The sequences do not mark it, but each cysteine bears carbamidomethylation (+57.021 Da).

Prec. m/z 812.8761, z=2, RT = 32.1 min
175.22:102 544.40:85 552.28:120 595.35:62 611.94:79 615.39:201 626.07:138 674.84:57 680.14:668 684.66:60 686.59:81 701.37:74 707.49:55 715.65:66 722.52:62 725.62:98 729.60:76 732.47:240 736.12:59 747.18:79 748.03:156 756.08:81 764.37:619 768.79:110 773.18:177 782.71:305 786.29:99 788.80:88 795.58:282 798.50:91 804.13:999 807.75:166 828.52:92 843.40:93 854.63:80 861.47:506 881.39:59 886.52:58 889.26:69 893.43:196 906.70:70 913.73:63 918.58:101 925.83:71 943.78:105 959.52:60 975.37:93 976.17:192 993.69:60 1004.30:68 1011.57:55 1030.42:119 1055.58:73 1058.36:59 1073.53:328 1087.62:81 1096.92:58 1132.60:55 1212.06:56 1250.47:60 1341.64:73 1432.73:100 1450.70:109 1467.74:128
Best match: HEERPDEHGYISR - 99%
Mods: none; Elemental formula: C68H101N23O24; Calculated monoisotopic mass: 1623.7390 Da; Mass error: -0.8 ppm; Matched intensity: 56%; Cleavages seen: 9 of 12; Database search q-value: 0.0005; Species: Pogona vitticeps; Observed mass: 1623.738 Da; Residues whose order the peaks leave open: H1-E2, P5-D6, I11-S12
Fragment matches: 175.22 -> y1, 544.40 -> b9++, 552.28 -> b4, 595.35 -> y5, 615.39 -> y10++, 626.07 -> b10++, 680.14 -> y11++, 732.47 -> y6, 764.37 -> b6, 804.13 -> prec-H2O++, 843.40 -> y7-H2O, 861.47 -> y7, 893.43 -> b7, 959.52 -> y8-NH3, 1030.42 -> b8, 1055.58 -> y9-H2O, 1073.53 -> y9, 1087.62 -> b9, 1250.47 -> b10, 1341.64 -> y11-NH3, 1432.73 -> b12-H2O, 1450.70 -> b12

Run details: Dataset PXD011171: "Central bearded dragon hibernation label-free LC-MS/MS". The biological material was derived from Pogona vitticeps. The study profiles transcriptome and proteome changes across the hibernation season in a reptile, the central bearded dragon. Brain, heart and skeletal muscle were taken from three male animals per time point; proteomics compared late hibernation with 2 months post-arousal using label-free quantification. Proteins were cut into peptides with trypsin. The mass spectrometer was Orbitrap Fusion Lumos. Fragment tolerance: 0.5 m/z.